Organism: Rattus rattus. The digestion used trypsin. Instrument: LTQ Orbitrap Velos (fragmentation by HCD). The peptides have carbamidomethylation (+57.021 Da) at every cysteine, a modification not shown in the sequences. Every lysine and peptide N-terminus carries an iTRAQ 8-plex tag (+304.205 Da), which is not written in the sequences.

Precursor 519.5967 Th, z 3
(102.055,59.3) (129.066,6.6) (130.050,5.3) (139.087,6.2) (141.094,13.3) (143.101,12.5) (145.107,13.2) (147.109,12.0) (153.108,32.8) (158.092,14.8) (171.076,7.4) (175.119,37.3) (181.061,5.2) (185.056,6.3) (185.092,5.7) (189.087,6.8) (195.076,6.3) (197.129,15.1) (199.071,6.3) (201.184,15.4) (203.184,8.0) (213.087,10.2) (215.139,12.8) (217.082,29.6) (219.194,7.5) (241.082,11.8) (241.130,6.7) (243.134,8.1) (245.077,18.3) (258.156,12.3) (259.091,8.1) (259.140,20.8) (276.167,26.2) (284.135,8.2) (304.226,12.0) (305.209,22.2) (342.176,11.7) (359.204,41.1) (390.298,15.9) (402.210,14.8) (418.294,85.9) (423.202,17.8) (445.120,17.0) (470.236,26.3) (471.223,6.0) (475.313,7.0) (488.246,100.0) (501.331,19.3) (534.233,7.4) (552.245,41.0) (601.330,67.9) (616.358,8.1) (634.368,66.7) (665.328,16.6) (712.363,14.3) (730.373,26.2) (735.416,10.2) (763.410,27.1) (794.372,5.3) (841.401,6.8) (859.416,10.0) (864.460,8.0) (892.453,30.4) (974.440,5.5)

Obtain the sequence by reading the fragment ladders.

In neutral form, the 3+ precursor at m/z 519.5967 has a mass of 1555.768 Da.

y ions, from the C-terminus, starting at water plus a proton (19.018):
y1 175.119: +156.101 = R
y2 276.167: +101.048 = T
y3 423.202: +147.035 = M(+15.99)
y4 552.245: +129.043 = E
y5 665.328: +113.083 = L/I
y6 794.372: +129.044 = E
From the last y ion to the whole peptide (MH+): 762.40 = an unread stretch

Starting from a proton (1.007), the b series reads from the N-terminus:
b1 418.294: +417.287 = L/I with the terminal +304.21
b3 634.368: +216.074 = a gap that may be D + T, or E + S (this step gives no order)
b4 763.410: +129.042 = E
b5 892.453: +129.043 = E

Sequence with mass gaps: L[gap 216.074]EELEM(ox)TR. I and L are not distinguished.

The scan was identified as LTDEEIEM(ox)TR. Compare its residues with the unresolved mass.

TD accounts for the 216.074 gap (calc. 216.075).
Calculated mass 1555.771 Da; observed 1555.768 Da.

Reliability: 99%
Explained peaks:
488.246  y4-CH4SO+
418.294  b1+
601.330  y5-CH4SO+
634.368  b3+
102.055  Imm-E
359.204  y3-CH4SO+
552.245  y4+
175.119  y1+
892.453  b5+
763.410  b4+
276.167  y2+
730.373  y6-CH4SO+
305.209  tag ion
259.140  y2-NH3+
501.331  b2-H2O+
423.202  y3+
665.328  y5+
390.298  a1+
158.092  y1-NH3+
258.156  y2-H2O+
735.416  a4+
859.416  y7-CH4SO+
616.358  b3-H2O+
864.460  a5+
534.233  y4-H2O+
974.440  y8-CH4SO+
794.372  y6+